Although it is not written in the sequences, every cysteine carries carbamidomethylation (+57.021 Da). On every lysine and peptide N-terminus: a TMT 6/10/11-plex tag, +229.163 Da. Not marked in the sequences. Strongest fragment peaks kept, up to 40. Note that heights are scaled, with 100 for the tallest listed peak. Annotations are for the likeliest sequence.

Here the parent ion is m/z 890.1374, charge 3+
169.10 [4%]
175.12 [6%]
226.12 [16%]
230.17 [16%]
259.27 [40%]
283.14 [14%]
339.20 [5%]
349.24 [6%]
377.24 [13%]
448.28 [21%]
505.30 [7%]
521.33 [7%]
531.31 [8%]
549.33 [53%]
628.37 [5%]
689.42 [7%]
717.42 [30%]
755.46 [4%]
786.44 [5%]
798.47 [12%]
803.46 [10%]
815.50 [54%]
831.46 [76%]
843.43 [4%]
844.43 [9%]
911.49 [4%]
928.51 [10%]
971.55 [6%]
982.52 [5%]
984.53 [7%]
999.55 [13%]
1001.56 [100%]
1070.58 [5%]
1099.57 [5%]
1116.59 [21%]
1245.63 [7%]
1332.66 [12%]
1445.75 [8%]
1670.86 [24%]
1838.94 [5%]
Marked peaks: 169.10: int PA, 175.12: y1, 226.12: int PQ, 230.17: tag ion, 283.14: int PAN, 339.20: int PQL, 349.24: a1, 377.24: b1, 448.28: b2, 521.33: a3, 531.31: b3-H2O, 549.33: b3, 628.37: b4-H2O, 689.42: a5, 717.42: b5, 798.47: y5-NH3, 803.46: a6, 815.50: y5, 831.46: b6, 911.49: b7-NH3, 928.51: b7, 971.55: a8, 982.52: b8-NH3, 984.53: y7-NH3, 999.55: b8, 1001.56: y7
Candidate: FATPANPAPQLSENGEPGKER
Chance of being right: 99%
Monoisotopic mass: 2667.4022 Da | Mass error: -4.4 ppm | Backbone bonds with an ion: 10 of 20 | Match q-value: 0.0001 | Protein: GTPase Obg (obg, P20964) | Organism: Bacillus subtilis | Neutral mass: 2667.390 Da | Residues the ladder does not order: P4-A5, P9-N14, G15-E16, P17-E20

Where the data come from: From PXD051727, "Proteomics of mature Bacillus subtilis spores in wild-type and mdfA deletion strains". Sampled organism(s): Bacillus subtilis PY79. Experimental condition: strain: PY79; material: mature spores; extract: high pH reversed-phase peptide fraction; fraction: 3. The peptides come from proteins digested with trypsin. Analysis was carried out on Orbitrap Fusion.